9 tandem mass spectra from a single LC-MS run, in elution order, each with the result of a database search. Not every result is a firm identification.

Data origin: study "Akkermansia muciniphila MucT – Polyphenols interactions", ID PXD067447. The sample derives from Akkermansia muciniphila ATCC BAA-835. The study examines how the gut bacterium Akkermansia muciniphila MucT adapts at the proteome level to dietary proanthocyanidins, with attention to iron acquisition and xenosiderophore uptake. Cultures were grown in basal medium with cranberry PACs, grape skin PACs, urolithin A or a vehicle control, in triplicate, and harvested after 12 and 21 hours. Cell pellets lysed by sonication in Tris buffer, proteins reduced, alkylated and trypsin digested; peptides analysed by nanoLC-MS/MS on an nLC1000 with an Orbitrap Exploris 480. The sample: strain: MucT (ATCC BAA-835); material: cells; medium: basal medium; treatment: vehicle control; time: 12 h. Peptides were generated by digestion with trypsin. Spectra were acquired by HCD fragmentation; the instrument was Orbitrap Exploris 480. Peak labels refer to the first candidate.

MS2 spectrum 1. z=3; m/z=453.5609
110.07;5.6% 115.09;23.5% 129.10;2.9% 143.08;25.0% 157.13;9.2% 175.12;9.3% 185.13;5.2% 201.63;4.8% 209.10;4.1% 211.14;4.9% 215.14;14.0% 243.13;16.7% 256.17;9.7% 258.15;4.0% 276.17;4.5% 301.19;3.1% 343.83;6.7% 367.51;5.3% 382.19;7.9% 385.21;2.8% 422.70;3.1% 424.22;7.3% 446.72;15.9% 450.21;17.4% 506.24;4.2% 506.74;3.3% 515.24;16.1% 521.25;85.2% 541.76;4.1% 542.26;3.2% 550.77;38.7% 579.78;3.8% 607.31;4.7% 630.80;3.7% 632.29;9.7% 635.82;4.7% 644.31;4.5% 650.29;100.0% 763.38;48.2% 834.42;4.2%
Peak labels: 175.12 (y1 +R); 201.63 (y3^2 +AR); 446.72 (y7^2); 515.24 (y8^2 +H); 550.77 (y9^2 +A); 367.51 (y9^3); 607.31 (y10^2 +I); 635.82 (y11^2 +G); 424.22 (y11^3); 258.15 (b3 +SGI); 506.24 (y8-H2O^2); 506.74 (y8-NH3^2); 541.76 (y9-H2O^2); 542.26 (y9-NH3^2); 110.07 (imm H)
Suggested sequence: SGIAHTMEEARR selected as M+1 - confident
Modifications: none
Calculated mass: 1356.6568 Da
Explained intensity: 24%
Backbone bonds with an ion: 7 of 11
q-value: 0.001
Protein match: Carbamoyl phosphate synthase large chain (carB, B2URJ1)
Precursor neutral mass: 1357.661 Da (M+1 peak)
Residues whose order the peaks leave open: T6-E9, A10-R11

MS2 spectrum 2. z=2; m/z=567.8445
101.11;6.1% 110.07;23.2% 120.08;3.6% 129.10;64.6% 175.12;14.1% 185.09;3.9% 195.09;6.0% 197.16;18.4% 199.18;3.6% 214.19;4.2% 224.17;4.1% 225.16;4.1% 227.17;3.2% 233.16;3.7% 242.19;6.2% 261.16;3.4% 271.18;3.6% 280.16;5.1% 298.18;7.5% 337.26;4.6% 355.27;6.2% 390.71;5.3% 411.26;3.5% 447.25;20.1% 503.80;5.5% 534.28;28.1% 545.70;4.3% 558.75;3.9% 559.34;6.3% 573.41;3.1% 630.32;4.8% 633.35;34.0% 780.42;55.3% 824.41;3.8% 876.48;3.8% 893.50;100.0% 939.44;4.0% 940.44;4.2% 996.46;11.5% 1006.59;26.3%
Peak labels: 175.12 (y1 +R); 534.28 (y4 +GC[Propionamide]K); 633.35 (y5 +V); 780.42 (y6 +F); 390.71 (y6^2); 893.50 (y7 +L); 447.25 (y7^2); 1006.59 (y8 +I); 503.80 (y8^2); 242.19 (b2 +KI); 355.27 (b3 +L); 876.48 (y7-NH3); 224.17 (b2-H2O); 225.16 (b2-NH3); 337.26 (b3-H2O); 101.11 (a1); 214.19 (a2); 199.18 (int IL-CO); 227.17 (int IL); 233.16 (int LF-CO); 261.16 (int LF); 120.08 (imm F)
Suggested sequence: KILFVGC[Propionamide]KR - leaning
Precursor neutral mass: 1133.674 Da

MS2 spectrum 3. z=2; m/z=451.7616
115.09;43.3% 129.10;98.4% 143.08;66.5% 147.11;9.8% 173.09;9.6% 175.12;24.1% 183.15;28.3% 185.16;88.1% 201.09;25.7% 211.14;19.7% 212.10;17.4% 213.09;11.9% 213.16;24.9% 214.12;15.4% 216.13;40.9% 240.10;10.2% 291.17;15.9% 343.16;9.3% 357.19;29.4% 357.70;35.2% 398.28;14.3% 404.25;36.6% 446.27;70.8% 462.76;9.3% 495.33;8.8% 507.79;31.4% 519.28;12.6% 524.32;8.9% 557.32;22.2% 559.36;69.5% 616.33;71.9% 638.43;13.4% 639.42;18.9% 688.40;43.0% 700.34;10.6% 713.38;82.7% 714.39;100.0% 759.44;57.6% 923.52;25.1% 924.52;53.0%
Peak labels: 175.12 (y1 +R); 446.27 (y4 +GTL); 559.36 (y5 +L); 688.40 (y6 +E); 759.44 (y7 +A); 143.08 (b2 +AA); 214.12 (b3 +A); 343.16 (b4 +E); 115.09 (a2)
Suggested sequence: AAAELGTLR selected as M+1 - confident
Modifications: none
Calculated mass: 900.5029 Da
Explained intensity: 29%
Backbone bonds with an ion: 5 of 8
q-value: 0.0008
Protein match: Membrane-fusion protein-like protein (Amuc_1060, B2UR01)
Precursor neutral mass: 901.509 Da (M+1 peak)
Residues whose order the peaks leave open: G6-L8

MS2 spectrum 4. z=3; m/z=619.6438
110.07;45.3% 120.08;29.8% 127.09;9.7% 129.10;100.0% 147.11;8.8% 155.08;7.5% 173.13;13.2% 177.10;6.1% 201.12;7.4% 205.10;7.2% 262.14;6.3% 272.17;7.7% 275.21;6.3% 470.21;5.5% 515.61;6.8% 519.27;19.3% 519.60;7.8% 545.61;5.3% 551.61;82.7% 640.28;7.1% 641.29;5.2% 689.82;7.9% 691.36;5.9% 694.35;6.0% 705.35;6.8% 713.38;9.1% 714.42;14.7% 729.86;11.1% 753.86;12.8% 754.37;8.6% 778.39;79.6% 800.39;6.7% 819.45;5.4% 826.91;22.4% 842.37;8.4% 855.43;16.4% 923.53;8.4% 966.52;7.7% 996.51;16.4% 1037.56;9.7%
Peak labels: 147.11 (y1 +K); 275.21 (y2 +K); 714.42 (y6); 694.35 (y11^2); 729.86 (y12^2 +A); 778.39 (y13^2 +P); 826.91 (y14^2 +P); 551.61 (y14^3); 855.43 (y15^2 +G); 205.10 (b2 +FG); 129.10 (y1-H2O); 177.10 (a2); 120.08 (imm F)
Suggested sequence: FGPPAC[Propionamide]MPRDPENVKK - leaning
Precursor neutral mass: 1855.910 Da

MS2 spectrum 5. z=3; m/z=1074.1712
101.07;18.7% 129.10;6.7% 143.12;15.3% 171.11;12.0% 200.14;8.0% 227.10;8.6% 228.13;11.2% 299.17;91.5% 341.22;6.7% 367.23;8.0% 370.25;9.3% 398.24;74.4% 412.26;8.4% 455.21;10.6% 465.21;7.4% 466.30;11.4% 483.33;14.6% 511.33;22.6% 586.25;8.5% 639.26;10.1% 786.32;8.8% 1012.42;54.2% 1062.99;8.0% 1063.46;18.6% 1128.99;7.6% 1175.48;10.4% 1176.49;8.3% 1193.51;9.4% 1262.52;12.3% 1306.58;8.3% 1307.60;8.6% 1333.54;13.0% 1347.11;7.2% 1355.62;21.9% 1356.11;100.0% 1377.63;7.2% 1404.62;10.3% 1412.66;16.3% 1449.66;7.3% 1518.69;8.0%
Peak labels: 465.21 (y4); 639.26 (y5 +C[Propionamide]); 786.32 (y6 +F); 1012.42 (y8 +PE); 1175.48 (y9 +Y); 1262.52 (y10 +S); 1333.54 (y11 +A); 1404.62 (y12 +A); 1062.99 (y19^2); 171.11 (b2 +GI); 299.17 (b3 +Q); 398.24 (b4 +V); 511.33 (b5 +L); 129.10 (y1-H2O); 143.12 (a2); 370.25 (a4); 483.33 (a5); 200.14 (int QV-CO); 227.10 (int PE); 228.13 (int QV); 341.22 (int IQV); 455.21 (int PEVE); 586.25 (int PEVEM); 101.07 (imm Q)
Suggested sequence: GIQVLPEVEMPGHNMALAASYPEFC[Propionamide]CNTK - tentative
Precursor neutral mass: 3219.492 Da

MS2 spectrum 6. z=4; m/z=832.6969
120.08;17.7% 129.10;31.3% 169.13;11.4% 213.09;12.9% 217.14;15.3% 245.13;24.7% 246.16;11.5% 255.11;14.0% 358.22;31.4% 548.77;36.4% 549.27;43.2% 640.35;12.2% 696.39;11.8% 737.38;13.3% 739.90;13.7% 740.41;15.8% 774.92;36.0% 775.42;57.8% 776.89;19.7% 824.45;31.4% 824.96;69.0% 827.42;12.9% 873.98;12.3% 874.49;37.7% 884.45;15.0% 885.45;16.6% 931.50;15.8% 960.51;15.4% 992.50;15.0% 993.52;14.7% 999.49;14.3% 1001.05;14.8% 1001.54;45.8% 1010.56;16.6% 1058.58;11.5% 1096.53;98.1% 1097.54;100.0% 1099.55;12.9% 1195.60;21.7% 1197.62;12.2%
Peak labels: 737.38 (y6); 884.45 (y7 +F); 999.49 (y8 +D); 1096.53 (y9 +P); 548.77 (y9^2); 1195.60 (y10 +V); 245.13 (b2 +ML); 358.22 (b3 +L); 774.92 (b15^2); 824.45 (b16^2 +V); 873.98 (b17^2 +V); 129.10 (y1-H2O); 1001.05 (b20-H2O^2); 1001.54 (b20-NH3^2); 217.14 (a2); 213.09 (int PD); 120.08 (imm F); 549.27 (y9^2 isotope); 775.42 (b15^2 isotope); 874.49 (b17^2 isotope); 885.45 (y7 isotope); 1097.54 (y9 isotope)
Suggested sequence: MLLIGKPAPHFSANAVVNGTIVPDFSLDQFK selected as M+1 - tentative; else MLLIGKPAPHFSANAVVN[Deamidated]GTIVPDFSLDQFK - doubtful; else MLLIGKPAPHFSAN[Deamidated]AVVNGTIVPDFSLDQFK - doubtful
Deamidation and a 13C precursor both add about 1 Da.
Protein match: Alkyl hydroperoxide reductase/ Thiol specific antioxidant/ Mal allergen (Amuc_1321, B2UKM2)
Precursor neutral mass: 3326.758 Da (M+1 peak)

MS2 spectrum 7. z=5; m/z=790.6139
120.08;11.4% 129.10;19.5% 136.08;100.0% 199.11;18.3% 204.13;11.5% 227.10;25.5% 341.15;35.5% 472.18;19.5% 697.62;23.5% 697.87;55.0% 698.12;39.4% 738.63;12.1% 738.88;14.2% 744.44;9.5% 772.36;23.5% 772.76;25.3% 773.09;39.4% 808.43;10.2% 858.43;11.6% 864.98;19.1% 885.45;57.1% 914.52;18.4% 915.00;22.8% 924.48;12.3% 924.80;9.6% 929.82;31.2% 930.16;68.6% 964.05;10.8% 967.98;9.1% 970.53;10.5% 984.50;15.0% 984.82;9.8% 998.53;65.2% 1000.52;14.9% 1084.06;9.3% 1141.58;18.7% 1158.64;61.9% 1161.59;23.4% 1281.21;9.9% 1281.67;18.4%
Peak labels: 204.13 (y2 +GK); 808.43 (y14^2); 864.98 (y15^2 +I); 914.52 (y16^2 +V); 964.05 (y17^2 +V); 1158.64 (y20^2 +PEY); 772.76 (y20^3); 929.82 (y24^3); 772.36 (b7); 885.45 (b8 +L); 998.53 (b9 +L); 1161.59 (b10 +Y); 129.10 (y1-H2O); 199.11 (int PE-CO); 227.10 (int PE); 341.15 (int PEN); 472.18 (int PENM); 120.08 (imm F); 136.08 (imm Y); 773.09 (y20^3 isotope)
Suggested sequence: GLTHAYELLYPENMPEYVVIELKNGERPLVFEGK selected as M+1 - leaning; else GLTHAYELLYPEN[Deamidated]MPEYVVIELKNGERPLVFEGK - doubtful
Deamidation and a 13C precursor both add about 1 Da.
Protein match: 2-alkenal reductase (Amuc_0669, B2UPX1)
Precursor neutral mass: 3948.033 Da (M+1 peak)

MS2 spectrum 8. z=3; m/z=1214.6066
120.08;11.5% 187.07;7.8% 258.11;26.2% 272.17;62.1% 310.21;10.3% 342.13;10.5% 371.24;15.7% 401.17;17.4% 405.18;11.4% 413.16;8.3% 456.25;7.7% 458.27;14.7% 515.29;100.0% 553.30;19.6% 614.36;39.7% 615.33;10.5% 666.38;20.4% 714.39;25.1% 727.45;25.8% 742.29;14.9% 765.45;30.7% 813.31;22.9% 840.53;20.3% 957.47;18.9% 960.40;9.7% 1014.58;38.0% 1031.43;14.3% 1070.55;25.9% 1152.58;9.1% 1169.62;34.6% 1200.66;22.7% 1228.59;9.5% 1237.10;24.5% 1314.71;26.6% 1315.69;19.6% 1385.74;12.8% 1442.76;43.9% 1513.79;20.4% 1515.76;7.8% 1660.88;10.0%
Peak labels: 272.17 (y2 +PR); 371.24 (y3 +V); 458.27 (y4 +S); 515.29 (y5 +G); 614.36 (y6 +V); 727.45 (y7 +L); 840.53 (y8 +L); 1014.58 (y9 +C[Propionamide]); 1200.66 (y10 +W); 1314.71 (y11 +N); 1385.74 (y12 +A); 1442.76 (y13 +G); 1513.79 (y14 +A); 1660.88 (y15 +F); 1237.10 (y23^2); 1152.58 (y32^3); 187.07 (b2 +DA); 258.11 (b3 +A); 405.18 (b4 +F); 714.39 (b7 +PLV); 957.47 (b9 +NE); 1070.55 (b10 +I); 1169.62 (b11 +V); 1228.59 (y23-NH3^2); 310.21 (int PLV); 342.13 (int PDE); 401.17 (int PTSD); 413.16 (int PDEA); 456.25 (int LVNE); 553.30 (int PLVNE); 666.38 (int PLVNEI); 120.08 (imm F)
Suggested sequence: DAAFPLVNEIVPTSDPDEAFAGANWC[Propionamide]LLVGSVPR - fairly confident
Modifications: propionamide on C26
Calculated mass: 3640.7872 Da
Explained intensity: 85%
Backbone bonds with an ion: 21 of 33
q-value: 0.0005
Protein match: Malate dehydrogenase (mdh, B2UKY5)
Precursor neutral mass: 3640.798 Da
Residues whose order the peaks leave open: D1-A2, P5-V7, N8-E9, P12-A19, P33-R34

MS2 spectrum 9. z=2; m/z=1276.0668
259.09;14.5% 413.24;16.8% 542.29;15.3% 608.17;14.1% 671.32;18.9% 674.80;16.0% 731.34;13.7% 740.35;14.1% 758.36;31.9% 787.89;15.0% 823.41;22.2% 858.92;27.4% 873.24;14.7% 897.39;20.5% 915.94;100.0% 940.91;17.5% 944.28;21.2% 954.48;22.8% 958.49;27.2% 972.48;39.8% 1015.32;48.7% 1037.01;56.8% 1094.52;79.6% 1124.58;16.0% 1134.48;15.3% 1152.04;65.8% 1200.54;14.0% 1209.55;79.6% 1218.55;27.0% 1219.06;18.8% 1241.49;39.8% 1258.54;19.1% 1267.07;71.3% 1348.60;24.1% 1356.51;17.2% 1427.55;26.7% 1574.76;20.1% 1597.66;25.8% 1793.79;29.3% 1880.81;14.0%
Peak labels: nothing assigned
Suggested sequence: no confident match
Precursor neutral mass: 2550.119 Da